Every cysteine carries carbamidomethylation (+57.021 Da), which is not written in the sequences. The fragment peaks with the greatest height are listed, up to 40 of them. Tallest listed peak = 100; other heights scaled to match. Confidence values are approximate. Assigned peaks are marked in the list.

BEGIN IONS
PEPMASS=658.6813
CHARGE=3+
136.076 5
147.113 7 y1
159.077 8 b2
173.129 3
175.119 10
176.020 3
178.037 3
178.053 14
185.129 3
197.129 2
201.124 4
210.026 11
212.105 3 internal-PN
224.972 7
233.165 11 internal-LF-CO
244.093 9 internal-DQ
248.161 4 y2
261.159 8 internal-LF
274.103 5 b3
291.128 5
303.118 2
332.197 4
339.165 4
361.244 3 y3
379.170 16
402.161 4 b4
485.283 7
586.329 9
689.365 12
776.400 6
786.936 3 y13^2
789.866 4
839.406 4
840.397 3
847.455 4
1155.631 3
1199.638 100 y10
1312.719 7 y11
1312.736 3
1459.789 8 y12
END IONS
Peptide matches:
1. SADQLFIPNNIREDLTK (confident, 99%)
Modifications: none
Formula: C86H140N24O29
Calculated monoisotopic mass: 1973.0218 Da
Precursor mass error: +0.1 ppm
Share of listed intensity explained: 54%
Taxon: Saccharomyces cerevisiae
Observed mass: 1973.022 Da

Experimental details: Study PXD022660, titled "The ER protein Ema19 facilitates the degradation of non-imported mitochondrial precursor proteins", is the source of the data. Organisms in this study: Chlamydomonas reinhardtii and Saccharomyces cerevisiae. The proteins were cleaved with trypsin. The measurements were made on Q Exactive HF. These are deconvoluted peaks, so an ion of higher charge, the precursor included, can appear at its 1+ m/z.